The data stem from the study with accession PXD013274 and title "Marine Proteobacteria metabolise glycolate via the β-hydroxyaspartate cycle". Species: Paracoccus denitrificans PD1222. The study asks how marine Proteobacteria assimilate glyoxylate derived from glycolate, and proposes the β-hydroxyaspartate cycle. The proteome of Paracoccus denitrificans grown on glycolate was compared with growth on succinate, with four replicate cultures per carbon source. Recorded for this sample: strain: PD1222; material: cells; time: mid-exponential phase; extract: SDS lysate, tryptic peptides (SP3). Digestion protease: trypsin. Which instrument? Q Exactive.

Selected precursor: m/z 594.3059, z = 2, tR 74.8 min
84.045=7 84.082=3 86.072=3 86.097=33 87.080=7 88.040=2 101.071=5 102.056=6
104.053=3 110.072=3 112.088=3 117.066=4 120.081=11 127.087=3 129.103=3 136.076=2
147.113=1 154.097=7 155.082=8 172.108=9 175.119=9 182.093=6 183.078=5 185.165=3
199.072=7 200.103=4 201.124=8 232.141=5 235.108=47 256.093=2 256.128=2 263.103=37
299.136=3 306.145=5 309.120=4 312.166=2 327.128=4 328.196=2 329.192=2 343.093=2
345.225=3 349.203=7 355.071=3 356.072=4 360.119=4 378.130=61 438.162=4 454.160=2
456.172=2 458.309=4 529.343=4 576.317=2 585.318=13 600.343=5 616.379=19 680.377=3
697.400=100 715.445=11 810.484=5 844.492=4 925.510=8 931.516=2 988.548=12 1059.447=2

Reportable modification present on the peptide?
No, there is none to report.

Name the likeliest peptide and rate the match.
DFDIPGTLGPR 0.99

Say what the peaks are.
ion	m/z
y1	175.12
y3	329.19
y6	600.34
y7	697.40
y7++	349.20
y8	810.48
y9	925.51
b2	263.10
b3	378.13
y3-NH3	312.17
y7-NH3	680.38
b3-H2O	360.12
a1	88.04
a2	235.11
int(PG-CO)	127.09
int(PG)	155.08
int(PGT)	256.13
immonium L/I	86.10
immonium R-NH3	112.09
immonium F	120.08